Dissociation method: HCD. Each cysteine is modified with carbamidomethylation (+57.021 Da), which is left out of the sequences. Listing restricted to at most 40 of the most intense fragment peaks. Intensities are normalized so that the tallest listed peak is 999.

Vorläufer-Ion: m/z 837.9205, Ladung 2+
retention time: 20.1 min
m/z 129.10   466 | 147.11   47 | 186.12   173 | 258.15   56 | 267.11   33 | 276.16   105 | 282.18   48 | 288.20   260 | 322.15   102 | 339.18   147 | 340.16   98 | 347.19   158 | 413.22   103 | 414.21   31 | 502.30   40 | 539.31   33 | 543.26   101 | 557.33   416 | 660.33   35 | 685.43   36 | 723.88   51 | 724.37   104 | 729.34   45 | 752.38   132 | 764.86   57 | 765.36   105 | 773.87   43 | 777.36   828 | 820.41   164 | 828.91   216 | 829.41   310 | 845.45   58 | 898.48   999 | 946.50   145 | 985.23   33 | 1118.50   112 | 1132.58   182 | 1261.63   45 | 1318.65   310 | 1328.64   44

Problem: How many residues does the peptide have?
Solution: Its length is 15 residues.

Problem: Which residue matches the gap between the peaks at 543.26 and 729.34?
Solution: Gap 186.08: tryptophan (W), residue mass 186.08.

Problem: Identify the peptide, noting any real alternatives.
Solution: GNGKGEWTCKPIAEK, 99%

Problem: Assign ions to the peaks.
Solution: y1 +K at 147.11 | y2 +E at 276.16 | y3 +A at 347.19 | y5 +PI at 557.33 | y6 +K at 685.43 | y7 +C at 845.45 | y8 +T at 946.50 | y9 +W at 1132.58 | y10 +E at 1261.63 | y11 +G at 1318.65 | y12 2+ +K at 723.88 | y13 2+ +G at 752.38 | b5 at 414.21 | b6 +E at 543.26 | b7 +W at 729.34 | b10 +TCK at 1118.50 | b12 +PI at 1328.64 | b14 2+ +AE at 764.86 | y1-H2O at 129.10 | y2-H2O at 258.15 | y5-H2O at 539.31 | b4-H2O at 339.18 | b4-NH3 at 340.16 | p-H2O 2+ at 828.91 | p-NH3 2+ at 829.41 | int(GK) at 186.12 | int(PIA) at 282.18 | b14 2+ 13C at 765.36

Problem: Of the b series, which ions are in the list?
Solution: b5, b6, b7, b10, b12 and b14.